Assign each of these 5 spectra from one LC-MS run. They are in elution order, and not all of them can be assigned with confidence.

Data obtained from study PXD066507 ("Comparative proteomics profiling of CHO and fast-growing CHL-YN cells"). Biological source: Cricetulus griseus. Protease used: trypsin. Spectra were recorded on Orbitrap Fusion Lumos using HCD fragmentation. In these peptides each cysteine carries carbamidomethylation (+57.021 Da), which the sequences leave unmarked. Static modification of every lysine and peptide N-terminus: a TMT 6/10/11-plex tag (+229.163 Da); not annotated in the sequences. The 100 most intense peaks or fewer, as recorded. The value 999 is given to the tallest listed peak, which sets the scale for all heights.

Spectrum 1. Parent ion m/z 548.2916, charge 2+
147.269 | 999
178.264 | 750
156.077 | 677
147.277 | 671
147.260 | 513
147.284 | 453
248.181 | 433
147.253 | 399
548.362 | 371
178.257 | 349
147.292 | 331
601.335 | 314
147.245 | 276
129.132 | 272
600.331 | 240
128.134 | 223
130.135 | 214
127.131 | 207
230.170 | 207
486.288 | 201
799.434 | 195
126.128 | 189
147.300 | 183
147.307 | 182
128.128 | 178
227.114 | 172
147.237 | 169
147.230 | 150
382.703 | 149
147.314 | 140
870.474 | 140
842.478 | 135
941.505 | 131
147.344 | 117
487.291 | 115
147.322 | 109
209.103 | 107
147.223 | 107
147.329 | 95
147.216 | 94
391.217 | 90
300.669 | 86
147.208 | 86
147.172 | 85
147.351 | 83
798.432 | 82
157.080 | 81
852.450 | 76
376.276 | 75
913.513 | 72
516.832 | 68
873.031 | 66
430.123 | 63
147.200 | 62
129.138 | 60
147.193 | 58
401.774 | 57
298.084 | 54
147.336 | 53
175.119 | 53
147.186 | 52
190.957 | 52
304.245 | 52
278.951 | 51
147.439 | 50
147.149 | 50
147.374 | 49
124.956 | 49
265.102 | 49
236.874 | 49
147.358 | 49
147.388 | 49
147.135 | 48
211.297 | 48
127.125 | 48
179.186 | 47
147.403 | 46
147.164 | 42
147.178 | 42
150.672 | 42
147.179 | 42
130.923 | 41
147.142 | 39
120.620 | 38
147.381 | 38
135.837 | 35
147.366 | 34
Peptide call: QQNPTAAH
Match confidence: 0.65
Alternatives: none
Peak identities:
ion	m/z
tag reporter	126.128
tag reporter	127.125
tag reporter	127.131
tag reporter	128.128
tag reporter	128.134
tag reporter	129.132
tag reporter	129.138
tag reporter	130.135
y1	156.077
y1 M+1	157.080
y2-H2O	209.103
y2	227.114
cleaved tag	230.170
b2	486.288
b2 M+1	487.291
b3	600.331
b5	798.432
b6-NH3	852.450

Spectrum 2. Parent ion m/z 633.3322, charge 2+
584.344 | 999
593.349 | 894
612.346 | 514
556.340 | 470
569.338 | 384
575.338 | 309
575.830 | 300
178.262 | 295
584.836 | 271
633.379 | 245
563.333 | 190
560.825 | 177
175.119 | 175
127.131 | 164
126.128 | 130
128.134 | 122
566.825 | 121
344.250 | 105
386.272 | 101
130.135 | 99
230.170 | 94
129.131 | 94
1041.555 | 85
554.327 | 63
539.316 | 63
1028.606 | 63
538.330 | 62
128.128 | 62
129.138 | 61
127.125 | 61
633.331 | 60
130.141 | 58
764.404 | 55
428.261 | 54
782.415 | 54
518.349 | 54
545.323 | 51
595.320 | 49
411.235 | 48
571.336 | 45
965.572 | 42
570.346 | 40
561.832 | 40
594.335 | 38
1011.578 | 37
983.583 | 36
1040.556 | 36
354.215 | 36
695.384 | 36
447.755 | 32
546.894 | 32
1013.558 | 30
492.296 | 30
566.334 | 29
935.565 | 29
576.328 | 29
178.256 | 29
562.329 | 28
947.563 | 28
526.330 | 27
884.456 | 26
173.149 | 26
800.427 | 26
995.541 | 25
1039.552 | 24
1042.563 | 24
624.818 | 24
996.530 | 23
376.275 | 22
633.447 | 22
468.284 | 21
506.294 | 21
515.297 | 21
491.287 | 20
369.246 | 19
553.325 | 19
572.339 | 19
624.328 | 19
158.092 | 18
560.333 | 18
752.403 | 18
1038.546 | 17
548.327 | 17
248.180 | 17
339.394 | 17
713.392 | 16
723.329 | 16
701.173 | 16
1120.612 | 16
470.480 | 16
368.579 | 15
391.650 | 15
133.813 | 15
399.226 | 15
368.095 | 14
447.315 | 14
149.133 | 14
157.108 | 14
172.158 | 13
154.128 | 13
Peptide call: no peptide assigned

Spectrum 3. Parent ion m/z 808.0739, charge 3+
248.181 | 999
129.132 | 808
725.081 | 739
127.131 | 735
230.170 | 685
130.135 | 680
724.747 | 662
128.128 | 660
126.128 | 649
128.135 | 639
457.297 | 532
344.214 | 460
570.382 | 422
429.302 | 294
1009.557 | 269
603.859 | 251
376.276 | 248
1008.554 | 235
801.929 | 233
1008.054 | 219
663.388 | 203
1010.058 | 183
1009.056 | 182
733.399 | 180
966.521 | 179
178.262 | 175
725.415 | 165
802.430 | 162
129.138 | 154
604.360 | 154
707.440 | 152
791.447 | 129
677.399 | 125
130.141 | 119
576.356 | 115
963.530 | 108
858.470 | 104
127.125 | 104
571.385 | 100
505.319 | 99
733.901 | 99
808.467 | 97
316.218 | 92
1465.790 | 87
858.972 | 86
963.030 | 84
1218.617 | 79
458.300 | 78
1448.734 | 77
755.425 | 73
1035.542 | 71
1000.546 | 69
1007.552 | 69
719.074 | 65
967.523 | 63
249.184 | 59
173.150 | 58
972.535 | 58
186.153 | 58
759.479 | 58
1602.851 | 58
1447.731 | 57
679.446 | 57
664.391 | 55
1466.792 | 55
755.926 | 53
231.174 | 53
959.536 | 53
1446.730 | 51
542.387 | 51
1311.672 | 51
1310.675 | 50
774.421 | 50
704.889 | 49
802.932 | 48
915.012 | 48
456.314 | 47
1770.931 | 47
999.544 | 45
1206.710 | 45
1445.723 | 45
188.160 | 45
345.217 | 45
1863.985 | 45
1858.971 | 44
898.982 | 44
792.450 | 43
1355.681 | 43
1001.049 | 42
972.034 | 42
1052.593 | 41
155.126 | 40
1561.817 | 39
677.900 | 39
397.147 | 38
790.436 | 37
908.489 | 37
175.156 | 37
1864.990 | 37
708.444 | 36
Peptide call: unassigned

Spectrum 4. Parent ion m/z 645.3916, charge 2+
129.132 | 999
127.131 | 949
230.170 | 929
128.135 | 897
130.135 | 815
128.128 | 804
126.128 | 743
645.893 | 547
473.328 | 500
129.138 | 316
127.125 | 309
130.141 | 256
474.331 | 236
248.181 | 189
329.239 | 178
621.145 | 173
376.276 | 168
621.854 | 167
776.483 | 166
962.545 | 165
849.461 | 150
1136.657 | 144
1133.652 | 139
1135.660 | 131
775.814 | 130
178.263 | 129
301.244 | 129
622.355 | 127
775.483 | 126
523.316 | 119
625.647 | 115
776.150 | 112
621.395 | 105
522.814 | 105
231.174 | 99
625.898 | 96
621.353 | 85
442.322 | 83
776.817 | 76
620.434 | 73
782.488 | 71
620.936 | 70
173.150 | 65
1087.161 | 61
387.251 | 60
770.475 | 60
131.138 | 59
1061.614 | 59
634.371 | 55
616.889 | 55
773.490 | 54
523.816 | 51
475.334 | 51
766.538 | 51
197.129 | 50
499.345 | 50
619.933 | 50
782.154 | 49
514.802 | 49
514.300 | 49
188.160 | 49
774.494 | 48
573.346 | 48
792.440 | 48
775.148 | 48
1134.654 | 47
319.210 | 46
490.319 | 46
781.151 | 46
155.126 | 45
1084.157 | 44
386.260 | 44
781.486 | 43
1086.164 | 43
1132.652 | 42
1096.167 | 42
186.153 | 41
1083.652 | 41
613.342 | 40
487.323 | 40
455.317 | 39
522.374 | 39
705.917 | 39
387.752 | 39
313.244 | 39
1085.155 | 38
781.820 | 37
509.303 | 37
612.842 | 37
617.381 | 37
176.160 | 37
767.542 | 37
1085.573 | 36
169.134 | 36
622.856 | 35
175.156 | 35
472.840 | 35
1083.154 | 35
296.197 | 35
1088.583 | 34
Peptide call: none found

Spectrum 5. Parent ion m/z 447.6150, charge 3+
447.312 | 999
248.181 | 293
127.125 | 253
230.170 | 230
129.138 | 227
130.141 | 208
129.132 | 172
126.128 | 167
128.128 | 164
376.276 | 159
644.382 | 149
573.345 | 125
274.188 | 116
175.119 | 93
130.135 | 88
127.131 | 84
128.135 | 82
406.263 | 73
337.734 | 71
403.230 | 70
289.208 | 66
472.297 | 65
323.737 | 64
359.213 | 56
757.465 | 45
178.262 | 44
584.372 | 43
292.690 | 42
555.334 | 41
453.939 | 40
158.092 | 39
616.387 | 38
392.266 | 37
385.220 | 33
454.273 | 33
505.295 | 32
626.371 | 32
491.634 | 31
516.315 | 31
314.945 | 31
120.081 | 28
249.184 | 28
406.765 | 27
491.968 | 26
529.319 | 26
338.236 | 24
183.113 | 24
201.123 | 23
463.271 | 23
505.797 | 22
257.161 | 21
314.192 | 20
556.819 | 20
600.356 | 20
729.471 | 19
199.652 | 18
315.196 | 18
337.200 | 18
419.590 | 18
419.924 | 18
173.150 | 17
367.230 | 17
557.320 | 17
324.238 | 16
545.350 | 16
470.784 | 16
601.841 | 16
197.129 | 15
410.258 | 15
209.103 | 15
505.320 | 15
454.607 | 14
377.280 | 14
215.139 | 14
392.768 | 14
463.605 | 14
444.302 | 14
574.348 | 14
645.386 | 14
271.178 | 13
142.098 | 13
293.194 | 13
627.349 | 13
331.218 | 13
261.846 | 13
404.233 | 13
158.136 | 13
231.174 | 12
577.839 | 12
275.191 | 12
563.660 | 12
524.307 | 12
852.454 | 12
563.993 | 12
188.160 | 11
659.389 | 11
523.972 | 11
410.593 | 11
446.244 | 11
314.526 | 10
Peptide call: ELTALHAK
Match confidence: 0.75
Alternatives: none
Peak identities:
ion	m/z
tag reporter	126.128
tag reporter	127.125
tag reporter	127.131
tag reporter	128.128
tag reporter	128.135
tag reporter	129.132
tag reporter	129.138
tag reporter	130.135
tag reporter	130.141
cleaved tag	230.170
cleaved tag M+1	231.174
y3²⁺	292.690
y3²⁺ M+1	293.194
a1	331.218
b1	359.213
y1	376.276
y1 M+1	377.280
a2	444.302
b2	472.297
a3	545.350
b3-H2O	555.334
b3	573.345
b3 M+1	574.348
y3	584.372
a4	616.387
b4-H2O	626.371
b4	644.382
b4 M+1	645.386
a5	729.471
b5	757.465